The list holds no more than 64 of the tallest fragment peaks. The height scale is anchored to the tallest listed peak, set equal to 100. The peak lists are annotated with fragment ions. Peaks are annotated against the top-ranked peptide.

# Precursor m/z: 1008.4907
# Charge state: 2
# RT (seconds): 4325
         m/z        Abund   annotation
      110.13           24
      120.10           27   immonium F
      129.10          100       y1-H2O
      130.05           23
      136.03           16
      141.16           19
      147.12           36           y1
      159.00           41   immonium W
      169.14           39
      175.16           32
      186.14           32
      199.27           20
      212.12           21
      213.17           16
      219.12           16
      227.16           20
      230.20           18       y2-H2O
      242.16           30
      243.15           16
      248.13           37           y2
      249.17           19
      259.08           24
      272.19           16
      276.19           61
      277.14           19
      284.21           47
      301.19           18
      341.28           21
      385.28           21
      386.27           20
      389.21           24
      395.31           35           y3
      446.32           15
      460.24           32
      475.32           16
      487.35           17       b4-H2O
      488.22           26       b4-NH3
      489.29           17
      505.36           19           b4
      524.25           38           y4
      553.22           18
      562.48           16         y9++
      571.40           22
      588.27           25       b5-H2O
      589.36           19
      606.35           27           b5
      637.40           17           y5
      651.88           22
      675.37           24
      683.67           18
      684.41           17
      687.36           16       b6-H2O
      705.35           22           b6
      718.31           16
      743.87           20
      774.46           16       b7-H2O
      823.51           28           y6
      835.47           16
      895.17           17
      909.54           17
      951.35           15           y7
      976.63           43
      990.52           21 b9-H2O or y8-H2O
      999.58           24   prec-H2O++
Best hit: GFDK[+57.0215]TVSTDGQWLEFTK
Chance of being right: 0.60
Next best: [+57.0215]-GFDKTVSTDGQWLEFTK, 0.15
The doubt is over which residue is modified.
Precursor neutral mass: 2014.967 Da

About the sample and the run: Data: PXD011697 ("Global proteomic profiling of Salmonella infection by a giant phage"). The sample comes from Salmonella phage SPN3US. Sample conditions: material: cells; medium: M9CA medium with glucose. The peptides result from digestion with trypsin. Tandem mass spectra were obtained on Orbitrap Fusion Lumos. Fragments were measured at unit resolution, so match them within 0.5 m/z.